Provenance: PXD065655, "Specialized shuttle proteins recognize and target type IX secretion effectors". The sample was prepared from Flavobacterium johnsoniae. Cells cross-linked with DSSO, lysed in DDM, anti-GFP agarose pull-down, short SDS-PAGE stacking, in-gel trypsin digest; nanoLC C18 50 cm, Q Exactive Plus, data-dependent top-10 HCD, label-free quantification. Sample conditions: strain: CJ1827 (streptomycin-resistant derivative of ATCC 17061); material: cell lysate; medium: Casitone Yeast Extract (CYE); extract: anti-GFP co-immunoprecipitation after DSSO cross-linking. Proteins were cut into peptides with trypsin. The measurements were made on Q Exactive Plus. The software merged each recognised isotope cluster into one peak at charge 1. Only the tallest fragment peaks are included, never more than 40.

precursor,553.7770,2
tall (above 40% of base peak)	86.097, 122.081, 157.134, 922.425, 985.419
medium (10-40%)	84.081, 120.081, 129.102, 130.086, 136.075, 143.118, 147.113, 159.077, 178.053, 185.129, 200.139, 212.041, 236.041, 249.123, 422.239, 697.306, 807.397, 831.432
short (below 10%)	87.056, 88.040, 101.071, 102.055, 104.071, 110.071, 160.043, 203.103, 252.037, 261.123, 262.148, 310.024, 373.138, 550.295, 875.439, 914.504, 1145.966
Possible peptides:
- AIDAE[+57.0215]QFQK [0.70]
Neutral mass: 1105.539 Da
Fragment ions: imm K-17 at 84.081, imm L/I at 86.097, imm D at 88.040, imm Q at 101.071, imm F at 120.081, y1-18 at 129.102, y1-17 at 130.086, y1 at 147.113, a2 at 157.134, b2 at 185.129, y3 at 422.239, y4 at 550.295, y6 at 807.397, y7 at 922.425